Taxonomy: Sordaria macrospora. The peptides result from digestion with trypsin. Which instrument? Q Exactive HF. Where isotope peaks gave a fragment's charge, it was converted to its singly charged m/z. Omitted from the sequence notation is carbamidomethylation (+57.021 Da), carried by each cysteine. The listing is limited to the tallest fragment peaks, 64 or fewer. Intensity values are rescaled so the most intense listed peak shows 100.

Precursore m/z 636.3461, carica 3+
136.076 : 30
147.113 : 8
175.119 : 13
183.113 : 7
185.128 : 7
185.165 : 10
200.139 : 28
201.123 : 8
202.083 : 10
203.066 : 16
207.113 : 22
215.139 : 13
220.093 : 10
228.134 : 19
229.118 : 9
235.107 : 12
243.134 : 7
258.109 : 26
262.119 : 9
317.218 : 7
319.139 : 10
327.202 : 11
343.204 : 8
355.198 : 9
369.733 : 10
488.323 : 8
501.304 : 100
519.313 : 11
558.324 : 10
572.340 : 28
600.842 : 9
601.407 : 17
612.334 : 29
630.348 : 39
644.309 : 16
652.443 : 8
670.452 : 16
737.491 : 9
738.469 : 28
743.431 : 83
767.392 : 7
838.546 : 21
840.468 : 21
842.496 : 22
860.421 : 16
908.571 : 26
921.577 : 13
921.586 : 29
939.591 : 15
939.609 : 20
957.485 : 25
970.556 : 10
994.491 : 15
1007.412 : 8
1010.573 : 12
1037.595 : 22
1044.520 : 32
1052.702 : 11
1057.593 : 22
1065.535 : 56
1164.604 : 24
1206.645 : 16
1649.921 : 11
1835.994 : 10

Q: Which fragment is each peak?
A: 147.113 y1 +K; 317.218 y3 +GI; 501.304 y5 +PS; 630.348 y6 +E; 743.431 y7 +I; 842.496 y8 +V; 970.556 y10 +GA; 1057.593 y11 +S; 1649.921 y17; 1835.994 y19 +GE; 258.109 b3 +AGE; 994.491 b11; 1065.535 b12 +A; 1164.604 b13 +V; 612.334 y6-18; 228.134 internal GAV; 355.198 internal PSGI

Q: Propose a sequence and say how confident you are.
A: AGEIGAHTLSGAVIEPSGIK (confidence 0.99)

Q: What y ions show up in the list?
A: y1, y3, y5, y6, y7, y8, y10, y11, y17 and y19.

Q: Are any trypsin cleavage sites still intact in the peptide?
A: Missed cleavages: none.

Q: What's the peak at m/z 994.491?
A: m/z: 994.491 | Ion: b11 | Description: the first 11 residues (AGEIGAHTLSG), charge 1+

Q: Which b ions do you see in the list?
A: b3, b11, b12 and b13.